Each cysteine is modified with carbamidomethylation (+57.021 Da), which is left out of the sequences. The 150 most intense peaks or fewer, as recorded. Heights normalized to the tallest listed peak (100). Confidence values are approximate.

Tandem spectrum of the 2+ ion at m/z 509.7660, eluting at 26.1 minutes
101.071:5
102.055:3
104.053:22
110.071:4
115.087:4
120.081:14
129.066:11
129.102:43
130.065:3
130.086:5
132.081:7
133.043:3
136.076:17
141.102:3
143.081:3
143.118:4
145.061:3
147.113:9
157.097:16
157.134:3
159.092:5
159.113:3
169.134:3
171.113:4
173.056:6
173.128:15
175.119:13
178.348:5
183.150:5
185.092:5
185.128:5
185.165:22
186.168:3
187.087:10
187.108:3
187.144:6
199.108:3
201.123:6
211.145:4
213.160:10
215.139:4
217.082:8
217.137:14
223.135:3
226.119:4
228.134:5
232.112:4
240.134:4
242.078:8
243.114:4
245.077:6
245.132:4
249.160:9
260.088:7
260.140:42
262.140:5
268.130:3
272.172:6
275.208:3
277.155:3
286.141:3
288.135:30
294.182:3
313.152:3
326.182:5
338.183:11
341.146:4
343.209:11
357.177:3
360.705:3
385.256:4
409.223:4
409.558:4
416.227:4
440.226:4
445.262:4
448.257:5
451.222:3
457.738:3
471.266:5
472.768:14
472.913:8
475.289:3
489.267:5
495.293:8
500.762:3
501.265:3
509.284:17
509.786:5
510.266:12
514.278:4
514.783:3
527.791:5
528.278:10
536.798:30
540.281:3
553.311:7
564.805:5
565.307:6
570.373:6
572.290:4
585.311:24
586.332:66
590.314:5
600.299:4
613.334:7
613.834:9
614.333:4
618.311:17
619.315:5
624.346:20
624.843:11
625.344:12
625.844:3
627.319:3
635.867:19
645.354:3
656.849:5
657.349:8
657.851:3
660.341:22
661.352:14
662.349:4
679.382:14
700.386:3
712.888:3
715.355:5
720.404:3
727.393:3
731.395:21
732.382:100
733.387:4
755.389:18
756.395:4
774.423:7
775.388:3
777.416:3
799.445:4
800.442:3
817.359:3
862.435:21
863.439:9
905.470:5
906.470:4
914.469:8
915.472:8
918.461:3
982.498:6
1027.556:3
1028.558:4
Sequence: GVMIENIDK [99%]
Chemical formula: C43H75N11O15S
Theoretical neutral mass: 1017.5165 Da
Mass error: +0.9 ppm
Intensity explained: 21%
Bond coverage: 6 of 8
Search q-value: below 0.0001
From protein: Vesicle-associated membrane protein 711 (VAMP711, O49377)
Protein positions: 139-147
Assignments: imm(E) at 102.055, imm(M) at 104.053, a2 at 129.102, y1-NH3 at 130.086, y1 at 147.113, b2 at 157.097, a3 at 260.140, y2 at 262.140, b3 at 288.135, internal IEN at 357.177, y4 at 489.267, precursor-H2O(2+) at 500.762, precursor-H2O(2+) M+1 at 501.265, y5-H2O at 600.299, y5 at 618.311, y5 M+1 at 619.315, y6 at 731.395, y7 at 862.435, y7 M+1 at 863.439
Another precursor seems to contribute: DRPAIAMIADAEKK (3+), giving y2 at 275.208, b4 at 440.226, y4 at 475.289, b5 at 553.311, y5 at 590.314, b6 at 624.346, y6 at 661.352, b7 at 755.389, y8 at 905.470

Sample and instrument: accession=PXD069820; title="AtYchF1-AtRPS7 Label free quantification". Sample origin: Arabidopsis thaliana. The sample: material: whole seedlings; time: 11 days old. Protease: trypsin. Run on Orbitrap Fusion Lumos, fragmented with HCD.